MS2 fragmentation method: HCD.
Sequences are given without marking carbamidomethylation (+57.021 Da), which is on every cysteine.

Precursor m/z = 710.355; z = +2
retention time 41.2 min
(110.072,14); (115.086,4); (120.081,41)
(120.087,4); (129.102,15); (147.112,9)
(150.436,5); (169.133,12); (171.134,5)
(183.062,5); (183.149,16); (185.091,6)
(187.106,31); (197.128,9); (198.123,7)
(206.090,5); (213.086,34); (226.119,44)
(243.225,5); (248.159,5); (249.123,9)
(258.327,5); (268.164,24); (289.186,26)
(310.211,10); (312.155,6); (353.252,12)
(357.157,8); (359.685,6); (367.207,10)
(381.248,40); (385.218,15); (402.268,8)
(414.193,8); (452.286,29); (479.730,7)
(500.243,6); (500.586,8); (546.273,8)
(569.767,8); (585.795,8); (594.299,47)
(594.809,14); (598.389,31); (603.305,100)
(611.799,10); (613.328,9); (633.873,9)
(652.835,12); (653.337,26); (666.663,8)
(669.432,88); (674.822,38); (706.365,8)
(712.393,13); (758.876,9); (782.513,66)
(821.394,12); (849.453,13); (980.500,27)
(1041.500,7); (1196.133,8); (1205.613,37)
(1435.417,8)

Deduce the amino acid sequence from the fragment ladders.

The precursor is at m/z 710.355, its charge is 2+, and its neutral mass is 1418.695 Da.

Reading the y ions from the C-terminus, with water plus a proton (19.018) as the start:
y1 147.112: +128.094 = K
y2 248.159: +101.047 = T
y3 385.218: +137.059 = H
y4 500.243: +115.025 = D
y5 613.328: +113.085 = L/I
y6 712.393: +99.065 = V
y7 849.453: +137.060 = H
y8 980.500: +131.047 = M
y10 1205.613: +225.113 = maybe P + Q; order not shown
From the final y ion to the whole peptide (MH+): 214.09 = maybe D + V; order not shown

Putting the steps together: {214.09}{225.113}MHVLDHTK. This is not a full sequence. L stands for leucine or isoleucine, which have the same mass.

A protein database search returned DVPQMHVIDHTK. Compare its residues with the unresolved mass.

DV accounts for the 214.09 gap (calc. 214.095).
PQ accounts for the 225.113 gap (calc. 225.111).
Whole peptide: calculated 1418.698 Da, measured 1418.695.

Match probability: 0.99
Peak identities:
110.07 imm H
129.10 y1-H2O
147.11 y1
187.11 a2
248.16 y2
312.16 b3
357.16 int PQM
367.21 y3-H2O
385.22 y3
500.24 y4
546.27 y9-NH3(2+)
594.30 y10-H2O(2+)
603.31 y10(2+)
613.33 y5
652.84 y11(2+)
706.37 int PQMHVI
712.39 y6
849.45 y7
980.50 y8
1205.61 y10